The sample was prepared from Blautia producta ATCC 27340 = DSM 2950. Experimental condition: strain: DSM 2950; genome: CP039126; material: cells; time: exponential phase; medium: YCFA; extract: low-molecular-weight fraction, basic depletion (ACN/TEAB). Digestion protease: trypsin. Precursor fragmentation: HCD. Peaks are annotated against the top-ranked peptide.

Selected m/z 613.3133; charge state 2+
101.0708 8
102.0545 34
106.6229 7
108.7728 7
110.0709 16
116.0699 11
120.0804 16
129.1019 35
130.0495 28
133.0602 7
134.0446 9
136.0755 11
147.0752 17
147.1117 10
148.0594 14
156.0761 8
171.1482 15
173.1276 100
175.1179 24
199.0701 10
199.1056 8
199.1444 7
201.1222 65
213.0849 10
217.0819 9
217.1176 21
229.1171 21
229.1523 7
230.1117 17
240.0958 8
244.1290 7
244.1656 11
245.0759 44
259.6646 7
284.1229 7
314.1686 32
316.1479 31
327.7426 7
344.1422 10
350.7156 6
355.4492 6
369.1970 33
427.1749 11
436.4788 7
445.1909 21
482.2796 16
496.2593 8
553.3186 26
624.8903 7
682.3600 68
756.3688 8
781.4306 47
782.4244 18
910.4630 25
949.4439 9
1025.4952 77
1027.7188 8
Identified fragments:
175.1179	y1
369.1970	y3
482.2796	y4
553.3186	y5
682.3600	y6
781.4306	y7
910.4630	y8
1025.4952	y9
201.1222	b2
316.1479	b3
445.1909	b4
173.1276	a2
217.0819	internal DE-28
229.1171	internal LD
245.0759	internal DE
314.1686	internal EAI
344.1422	internal DEV
102.0545	imm(E)
110.0709	imm(H)
Peptide candidates:
- SLDEVEAIGHR | 99%
Mods: none | Monoisotopic mass: 1224.6099 Da | Precursor mass error: +1.8 ppm | Backbone bonds with an ion: 8 of 10 | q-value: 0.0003 | Species: Blautia producta | Observed mass: 1224.612 Da